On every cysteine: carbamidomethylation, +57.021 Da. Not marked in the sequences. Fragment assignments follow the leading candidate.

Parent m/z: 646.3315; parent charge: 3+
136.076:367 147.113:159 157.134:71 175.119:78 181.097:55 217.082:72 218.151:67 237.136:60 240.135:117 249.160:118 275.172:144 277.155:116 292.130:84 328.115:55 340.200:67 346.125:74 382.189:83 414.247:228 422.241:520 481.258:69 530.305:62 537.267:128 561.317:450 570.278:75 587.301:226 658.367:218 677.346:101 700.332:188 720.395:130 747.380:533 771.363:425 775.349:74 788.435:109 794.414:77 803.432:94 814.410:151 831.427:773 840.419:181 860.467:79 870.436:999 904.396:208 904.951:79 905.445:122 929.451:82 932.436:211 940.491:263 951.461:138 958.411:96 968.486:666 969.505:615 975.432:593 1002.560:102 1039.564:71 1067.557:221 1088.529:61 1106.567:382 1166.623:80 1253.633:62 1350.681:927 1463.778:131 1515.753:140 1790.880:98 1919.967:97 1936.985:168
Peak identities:
m/z 147.113: y1 +K
m/z 218.151: y2 +A
m/z 275.172: y3 +G
m/z 422.241: y4 +F
m/z 537.267: y5 +D
m/z 700.332: y6 +Y
m/z 771.363: y7 +A
m/z 870.436: y8 +V
m/z 969.505: y9 +V
m/z 1106.567: y10 +H
m/z 1253.633: y11 +F
m/z 1350.681: y12 +P
m/z 1463.778: y13 +L
m/z 840.419: y15++ +SE
m/z 904.951: y16++ +E
m/z 587.301: b5
m/z 831.427: b7 +PF
m/z 968.486: b8 +H
m/z 1067.557: b9 +V
m/z 1166.623: b10 +V
m/z 1515.753: b13 +AYD
m/z 1790.880: b16 +FGA
m/z 240.135: b2-H2O
m/z 570.278: b5-NH3
m/z 951.461: b8-NH3
m/z 803.432: a7
m/z 940.491: a8
m/z 1039.564: a9
m/z 1936.985: precursor
m/z 217.082: int ES
m/z 237.136: int HV
m/z 328.115: int ESE-H2O
m/z 346.125: int ESE
m/z 382.189: int PFH
m/z 481.258: int PFHV
m/z 136.076: immonium Y
m/z 905.445: y16++ M+1
Best hit: KESELPFHVVAYDFGAK
How sure: secure
Molecular formula: C91H133N21O26; Monoisotopic mass: 1935.9731 Da; Precursor error: -0.2 ppm; Share of listed intensity explained: 68%; Bonds covered: 15 of 16; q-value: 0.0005

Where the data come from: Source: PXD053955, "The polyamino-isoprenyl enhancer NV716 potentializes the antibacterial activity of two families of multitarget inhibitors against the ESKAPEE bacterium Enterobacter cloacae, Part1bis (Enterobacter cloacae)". The sample originates from Enterobacter cloacae. The study tests whether the membrane-permeabilizing enhancer NV716 lets oxadiazolone (OX) and cyclipostin/cyclophostin (CyC) inhibitors act on Enterobacter cloacae. It identifies their protein targets by click-chemistry activity-based protein profiling. Cultures were treated with alkyne probes iBPyneOX or CyC32yne plus NV716, or DMSO plus NV716 as the control. Biotin-clicked proteins were enriched on streptavidin and compared by label-free quantification. Protein digestion was performed with trypsin. Measured on Q Exactive Plus. Fragment peaks have been charge-reduced to 1+ wherever their charge could be determined.